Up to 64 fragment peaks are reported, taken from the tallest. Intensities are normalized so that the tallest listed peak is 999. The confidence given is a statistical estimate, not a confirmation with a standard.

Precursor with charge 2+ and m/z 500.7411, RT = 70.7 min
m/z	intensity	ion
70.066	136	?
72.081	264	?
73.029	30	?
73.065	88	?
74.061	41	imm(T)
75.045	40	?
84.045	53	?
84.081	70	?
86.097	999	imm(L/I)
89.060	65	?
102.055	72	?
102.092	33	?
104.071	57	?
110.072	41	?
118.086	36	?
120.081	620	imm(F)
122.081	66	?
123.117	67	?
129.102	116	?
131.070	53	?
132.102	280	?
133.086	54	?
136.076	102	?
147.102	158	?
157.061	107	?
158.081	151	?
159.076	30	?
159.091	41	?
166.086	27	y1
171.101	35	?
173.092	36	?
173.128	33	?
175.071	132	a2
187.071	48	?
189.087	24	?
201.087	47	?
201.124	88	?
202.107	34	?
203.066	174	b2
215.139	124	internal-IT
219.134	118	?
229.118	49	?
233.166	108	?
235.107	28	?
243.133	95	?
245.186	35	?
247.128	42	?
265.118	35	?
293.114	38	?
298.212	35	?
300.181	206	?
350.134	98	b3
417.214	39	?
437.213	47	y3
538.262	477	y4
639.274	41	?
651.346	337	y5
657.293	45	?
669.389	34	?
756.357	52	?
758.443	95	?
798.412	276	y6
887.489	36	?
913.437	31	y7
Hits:
- SDFITRDF, probability 0.99
Molecular formula: C45H65N11O15
Theoretical neutral mass: 999.4662 Da
Matched intensity: 48%
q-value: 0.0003
Protein match: Translation initiation factor eIF2 assembly protein (CDC123, O75794)
Residues the ladder does not order: R6-D7

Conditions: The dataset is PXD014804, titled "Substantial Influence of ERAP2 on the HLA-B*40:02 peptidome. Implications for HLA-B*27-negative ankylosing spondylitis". Organism: Homo sapiens. Sample conditions: strain: HMy2.C1R transfected with HLA-B*40:02; material: B lymphoblastoid cells; extract: HLA class I-bound peptides (W6/32 immunoaffinity, acid elution). The workflow contained no protease digestion step. Data were collected with HCD fragmentation on Q Exactive.